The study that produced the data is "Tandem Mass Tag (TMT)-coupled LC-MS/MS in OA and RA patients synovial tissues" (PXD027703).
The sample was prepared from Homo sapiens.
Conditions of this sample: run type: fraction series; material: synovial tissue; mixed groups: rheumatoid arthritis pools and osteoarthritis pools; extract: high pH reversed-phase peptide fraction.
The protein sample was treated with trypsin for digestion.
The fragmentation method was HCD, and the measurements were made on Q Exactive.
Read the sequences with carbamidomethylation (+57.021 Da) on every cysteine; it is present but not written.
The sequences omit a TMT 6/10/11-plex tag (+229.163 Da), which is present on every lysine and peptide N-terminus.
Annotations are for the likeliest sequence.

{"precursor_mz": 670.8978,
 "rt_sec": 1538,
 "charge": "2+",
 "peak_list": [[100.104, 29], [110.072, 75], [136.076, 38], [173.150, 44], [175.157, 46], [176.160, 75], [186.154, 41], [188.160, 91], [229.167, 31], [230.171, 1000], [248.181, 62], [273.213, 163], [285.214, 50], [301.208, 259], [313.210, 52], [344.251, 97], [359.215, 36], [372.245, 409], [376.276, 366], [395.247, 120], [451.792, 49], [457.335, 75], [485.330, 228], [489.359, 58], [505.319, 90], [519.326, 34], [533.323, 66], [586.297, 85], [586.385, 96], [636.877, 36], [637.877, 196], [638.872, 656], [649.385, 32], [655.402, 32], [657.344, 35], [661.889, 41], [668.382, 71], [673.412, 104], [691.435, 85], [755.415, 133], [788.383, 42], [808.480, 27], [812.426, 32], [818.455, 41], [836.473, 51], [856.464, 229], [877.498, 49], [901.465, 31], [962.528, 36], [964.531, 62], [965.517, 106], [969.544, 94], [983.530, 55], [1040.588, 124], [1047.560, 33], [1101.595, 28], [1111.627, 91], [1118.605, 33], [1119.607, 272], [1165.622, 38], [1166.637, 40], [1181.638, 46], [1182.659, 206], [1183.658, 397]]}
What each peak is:
m/z 376.276: y1
m/z 505.319: y2
m/z 668.382: y3
m/z 755.415: y4
m/z 856.464: y5
m/z 969.544: y6
m/z 1040.588: y7
m/z 301.208: b1
m/z 372.245: b2
m/z 485.330: b3
m/z 673.412: b5
m/z 836.473: b6
m/z 965.517: b7
m/z 655.402: b5-18
m/z 818.455: b6-18
m/z 273.213: a1
m/z 344.251: a2
m/z 457.335: a3
m/z 808.480: a6
m/z 661.889: parent-18^2
m/z 136.076: imm Y
m/z 230.171: tag ion
Potential peptides:
#1 AAITSYEK (confidence 99%)
Chemical formula: C55[13C]8H103N11[15N]2O18
Mass error: +4.3 ppm
Share of listed intensity explained: 51%
Taxon: Homo sapiens
Observed mass: 1339.781 Da